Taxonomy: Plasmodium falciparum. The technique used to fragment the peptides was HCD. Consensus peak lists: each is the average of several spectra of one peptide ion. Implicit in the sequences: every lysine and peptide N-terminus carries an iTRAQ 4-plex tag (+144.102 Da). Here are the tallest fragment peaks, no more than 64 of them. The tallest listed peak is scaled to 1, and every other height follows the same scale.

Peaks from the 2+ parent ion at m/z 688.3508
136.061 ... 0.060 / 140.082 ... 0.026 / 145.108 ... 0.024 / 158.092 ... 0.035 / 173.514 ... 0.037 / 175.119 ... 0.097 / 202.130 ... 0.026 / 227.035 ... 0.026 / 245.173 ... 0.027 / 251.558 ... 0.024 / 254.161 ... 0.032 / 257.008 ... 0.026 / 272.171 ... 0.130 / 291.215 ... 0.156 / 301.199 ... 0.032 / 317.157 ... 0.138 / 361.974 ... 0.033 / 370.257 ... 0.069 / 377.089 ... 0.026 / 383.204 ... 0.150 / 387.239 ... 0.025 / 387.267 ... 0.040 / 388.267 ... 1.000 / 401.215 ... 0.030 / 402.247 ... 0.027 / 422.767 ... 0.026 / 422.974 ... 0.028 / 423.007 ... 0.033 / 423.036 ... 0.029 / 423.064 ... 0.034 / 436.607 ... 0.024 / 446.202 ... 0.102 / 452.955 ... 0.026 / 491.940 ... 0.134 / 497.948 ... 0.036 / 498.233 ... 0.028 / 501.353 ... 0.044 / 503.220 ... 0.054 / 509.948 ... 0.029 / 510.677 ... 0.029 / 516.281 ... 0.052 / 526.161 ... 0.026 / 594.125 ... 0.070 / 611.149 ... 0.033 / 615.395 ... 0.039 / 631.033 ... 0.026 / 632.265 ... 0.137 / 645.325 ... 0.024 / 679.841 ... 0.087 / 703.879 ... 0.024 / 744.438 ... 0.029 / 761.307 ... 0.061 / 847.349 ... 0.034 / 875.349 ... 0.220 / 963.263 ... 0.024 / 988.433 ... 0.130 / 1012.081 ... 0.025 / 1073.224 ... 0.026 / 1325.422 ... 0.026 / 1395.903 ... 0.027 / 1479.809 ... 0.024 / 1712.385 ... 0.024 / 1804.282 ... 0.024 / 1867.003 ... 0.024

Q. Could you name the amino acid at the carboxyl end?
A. Lysine [K].

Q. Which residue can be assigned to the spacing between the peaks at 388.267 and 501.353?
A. The residue mass of leucine or isoleucine (L/I) is 113.084, which matches the gap of 113.086.

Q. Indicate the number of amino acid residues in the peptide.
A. Its length is 10 residues.

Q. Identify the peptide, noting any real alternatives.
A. {"GDEGEENIPK": 0.99}

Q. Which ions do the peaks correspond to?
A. {"tag ion": 145.108, "b1": 202.130, "y1": 291.215, "b2": 317.157, "y2-H2O": 370.257, "y2": 388.267, "b3": 446.202, "y3": 501.353, "b4": 503.220, "y4": 615.395, "b5": 632.265, "prec-NH3^2": 679.841, "y5": 744.438, "b6": 761.307, "a7": 847.349, "b7": 875.349, "b8": 988.433}

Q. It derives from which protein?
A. Peptidyl-prolyl cis-trans isomerase FKBP35 (FKBP35, Q8I4V8), residues 26 to 35.

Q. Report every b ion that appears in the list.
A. b1, b2, b3, b4, b5, b6, b7 and b8.

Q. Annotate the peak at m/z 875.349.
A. Peak at m/z 875.349, assigned b7: the first 7 residues (GDEGEEN), charge 1+.